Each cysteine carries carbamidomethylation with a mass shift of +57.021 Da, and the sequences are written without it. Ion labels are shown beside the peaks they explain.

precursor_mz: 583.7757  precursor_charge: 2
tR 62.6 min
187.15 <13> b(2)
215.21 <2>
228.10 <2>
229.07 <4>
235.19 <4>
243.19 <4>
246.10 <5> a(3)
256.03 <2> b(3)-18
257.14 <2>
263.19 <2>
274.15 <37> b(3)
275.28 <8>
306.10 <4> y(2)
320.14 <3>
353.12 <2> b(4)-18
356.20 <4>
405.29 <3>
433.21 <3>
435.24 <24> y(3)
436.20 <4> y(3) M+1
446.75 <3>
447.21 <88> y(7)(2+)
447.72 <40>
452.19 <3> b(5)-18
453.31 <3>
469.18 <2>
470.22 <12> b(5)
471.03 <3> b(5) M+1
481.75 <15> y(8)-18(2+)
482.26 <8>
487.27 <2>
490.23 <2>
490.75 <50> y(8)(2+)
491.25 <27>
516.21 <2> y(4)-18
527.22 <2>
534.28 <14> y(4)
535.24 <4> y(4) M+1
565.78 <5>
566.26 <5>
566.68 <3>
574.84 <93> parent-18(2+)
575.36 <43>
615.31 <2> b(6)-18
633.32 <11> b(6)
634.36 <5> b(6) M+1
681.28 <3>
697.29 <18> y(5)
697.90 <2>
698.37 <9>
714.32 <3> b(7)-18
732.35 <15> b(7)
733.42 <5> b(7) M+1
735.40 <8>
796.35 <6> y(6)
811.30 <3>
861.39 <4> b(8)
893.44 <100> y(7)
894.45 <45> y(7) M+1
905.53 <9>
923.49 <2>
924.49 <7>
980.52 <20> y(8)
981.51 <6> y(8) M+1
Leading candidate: DASPVYVEMR
P(correct): 99%
PTMs: none
Share of listed intensity explained: 73%
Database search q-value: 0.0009
Protein's organism: Prymnesium parvum

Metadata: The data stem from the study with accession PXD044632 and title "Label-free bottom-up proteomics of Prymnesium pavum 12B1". Source species: Prymnesium parvum. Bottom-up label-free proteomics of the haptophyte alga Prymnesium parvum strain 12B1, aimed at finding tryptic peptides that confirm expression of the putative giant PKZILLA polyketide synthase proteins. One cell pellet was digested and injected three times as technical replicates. Sample conditions: strain: 12B1; material: lyophilized cell pellet; extract: tryptic peptides (urea/SDS lysate). Peptides were generated by digestion with trypsin. Acquired on Orbitrap Fusion with CID. MS2 resolution: low (0.5 m/z tolerance).